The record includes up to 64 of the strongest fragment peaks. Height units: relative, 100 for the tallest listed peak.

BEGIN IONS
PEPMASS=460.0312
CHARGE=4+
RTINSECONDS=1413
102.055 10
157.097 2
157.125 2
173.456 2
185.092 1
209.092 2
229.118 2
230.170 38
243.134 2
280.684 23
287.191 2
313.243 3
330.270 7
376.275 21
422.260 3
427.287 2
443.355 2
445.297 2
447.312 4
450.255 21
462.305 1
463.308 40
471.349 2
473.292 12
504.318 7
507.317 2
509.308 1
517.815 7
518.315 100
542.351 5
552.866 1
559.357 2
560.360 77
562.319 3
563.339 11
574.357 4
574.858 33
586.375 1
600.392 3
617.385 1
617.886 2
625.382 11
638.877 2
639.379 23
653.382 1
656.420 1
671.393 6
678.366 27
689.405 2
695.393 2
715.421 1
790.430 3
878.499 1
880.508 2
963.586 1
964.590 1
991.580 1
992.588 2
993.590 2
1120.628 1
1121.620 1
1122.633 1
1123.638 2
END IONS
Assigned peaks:
  376.275 y1
  463.308 y2
  560.360 y3
  280.684 y3²⁺
  689.405 y4
  287.191 b1
  450.255 b2
  563.339 b3
  678.366 b4
  518.315 b5²⁺
  574.858 b6²⁺
  639.379 b7²⁺
  445.297 y2-H2O
  542.351 y3-H2O
  671.393 y4-H2O
  509.308 b5-H2O²⁺
  422.260 a2
  157.097 internal-PS-CO
  185.092 internal-PS
  229.118 internal-LD
  243.134 internal-LE
  443.355 internal-K(tmt)L-CO
  471.349 internal-K(tmt)L
  473.292 internal-DK(tmt)
  586.375 internal-LDK(tmt)
  600.392 internal-K(tmt)LE
  715.421 internal-DK(tmt)LE
  102.055 imm(E)
  230.170 cleaved tag
Peptide call: (tmt)-GYLDK(tmt)LEPSK(tmt)
Reliability: very strong
Modifications: a TMT 6/10/11-plex tag on the N-terminus, a TMT 6/10/11-plex tag on K5 and a TMT 6/10/11-plex tag on K10 | Error: -0.5 ppm | Cleavages seen: 9 of 9 | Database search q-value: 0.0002 | Residues the ladder does not order: none

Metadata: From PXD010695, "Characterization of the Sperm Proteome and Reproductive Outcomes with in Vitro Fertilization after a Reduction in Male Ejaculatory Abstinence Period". The sample was taken from Homo sapiens. Recorded for this sample: material: sperm from semen; clinical group: normal. The digesting enzyme was trypsin. The spectra come from Orbitrap Fusion, and fragmentation was by HCD.